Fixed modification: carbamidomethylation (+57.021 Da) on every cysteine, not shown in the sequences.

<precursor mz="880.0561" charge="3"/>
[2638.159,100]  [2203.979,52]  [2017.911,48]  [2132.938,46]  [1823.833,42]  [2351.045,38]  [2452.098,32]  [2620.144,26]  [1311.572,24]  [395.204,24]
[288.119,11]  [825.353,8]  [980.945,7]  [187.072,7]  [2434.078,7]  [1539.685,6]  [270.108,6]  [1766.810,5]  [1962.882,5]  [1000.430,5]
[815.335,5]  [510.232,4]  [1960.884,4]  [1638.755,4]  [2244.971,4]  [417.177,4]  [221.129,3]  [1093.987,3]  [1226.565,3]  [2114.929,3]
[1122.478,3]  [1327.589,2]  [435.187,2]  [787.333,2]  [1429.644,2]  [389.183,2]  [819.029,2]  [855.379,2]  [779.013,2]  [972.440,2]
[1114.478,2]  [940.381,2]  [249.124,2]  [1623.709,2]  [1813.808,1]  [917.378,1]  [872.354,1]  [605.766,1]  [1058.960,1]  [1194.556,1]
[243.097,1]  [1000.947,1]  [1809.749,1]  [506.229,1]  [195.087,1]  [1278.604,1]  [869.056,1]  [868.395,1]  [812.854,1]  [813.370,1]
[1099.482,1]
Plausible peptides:
1) GETFADGHGQVLDTNRDWEDGYR (prob. 0.99)
Molecular formula: C112H160N34O41 | Calculated monoisotopic mass: 2637.1480 Da | Error: -0.6 ppm | Intensity explained: 89% | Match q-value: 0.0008
Peak labels: [(187.072, "b2"), (195.087, "GH internal"), (221.129, "TF-28 internal"), (249.124, "TF internal"), (270.108, "b3-18"), (288.119, "b3"), (395.204, "y3"), (417.177, "b4-18"), (435.187, "b4"), (506.229, "b5"), (510.232, "y4"), (605.766, "y9^2+"), (787.333, "a8"), (815.335, "b8"), (825.353, "y6"), (872.354, "b9"), (940.381, "y7"), (972.440, "y16-17^2+"), (980.945, "y16^2+"), (1000.947, "y17-17^2+"), (1093.987, "y19-17^2+"), (1099.482, "b11"), (1122.478, "b20^2+"), (1194.556, "b12-18"), (1311.572, "y10"), (1327.589, "b13"), (1539.685, "y12"), (1638.755, "y13"), (1766.810, "y14"), (1813.808, "b17"), (1823.833, "y15"), (1960.884, "y16"), (2017.911, "y17"), (2114.929, "y18-18"), (2132.938, "y18"), (2203.979, "y19"), (2351.045, "y20"), (2434.078, "y21-18"), (2452.098, "y21"), (2638.159, "precursor")]

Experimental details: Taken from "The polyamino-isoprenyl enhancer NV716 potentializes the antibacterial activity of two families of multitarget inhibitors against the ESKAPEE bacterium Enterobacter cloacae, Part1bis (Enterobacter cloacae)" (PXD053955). The sample originates from Enterobacter cloacae. Conditions of this sample: strain: ATCC 23355; material: cell lysate; extract: streptavidin enrichment of click-labelled proteins. The protease used was trypsin. The mass spectrometer used for acquisition was Q Exactive Plus. Fragment m/z values are singly charged equivalents where a charge could be assigned, and as recorded otherwise.